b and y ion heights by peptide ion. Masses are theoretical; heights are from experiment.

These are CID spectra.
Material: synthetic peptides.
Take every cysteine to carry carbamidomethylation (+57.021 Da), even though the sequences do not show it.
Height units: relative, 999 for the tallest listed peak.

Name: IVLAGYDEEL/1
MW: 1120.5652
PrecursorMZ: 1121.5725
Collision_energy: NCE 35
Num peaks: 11
397.281 10 b(4)
505.214 10 y(4)
617.366 160 b(6)
668.277 30 y(5)
725.299 120 y(6)
732.393 180 b(7)
796.336 280 y(7)
861.435 320 b(8)
909.420 579 y(8)
990.478 999 b(9)
1008.488 20 y(9)

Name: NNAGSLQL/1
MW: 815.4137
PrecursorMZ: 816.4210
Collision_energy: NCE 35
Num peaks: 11
260.160 30 y(2)
300.130 50 b(3)
357.152 40 b(4)
373.245 80 y(3)
444.184 110 b(5)
460.277 50 y(4)
517.298 230 y(5)
557.268 529 b(6)
588.335 509 y(6)
685.326 999 b(7)
702.378 120 y(7)

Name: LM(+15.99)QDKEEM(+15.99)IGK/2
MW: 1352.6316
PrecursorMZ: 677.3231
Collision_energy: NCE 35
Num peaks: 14
464.254 666 y(4)
504.212 666 b(4)
593.296 666 y(5)
604.270 333 b(10)++
620.781 999 y(10)++
722.339 666 y(6)
761.350 333 b(6)
850.434 999 y(7)
890.392 666 b(7)
965.461 666 y(8)
1037.428 333 b(8)
1093.519 999 y(9)
1150.512 666 b(9)
1207.533 333 b(10)

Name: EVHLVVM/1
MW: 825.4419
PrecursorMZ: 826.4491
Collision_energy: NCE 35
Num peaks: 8
348.195 80 y(3)
366.177 120 b(3)
461.279 100 y(4)
479.261 340 b(4)
578.330 999 b(5)
598.338 110 y(5)
677.398 939 b(6)
697.407 30 y(6)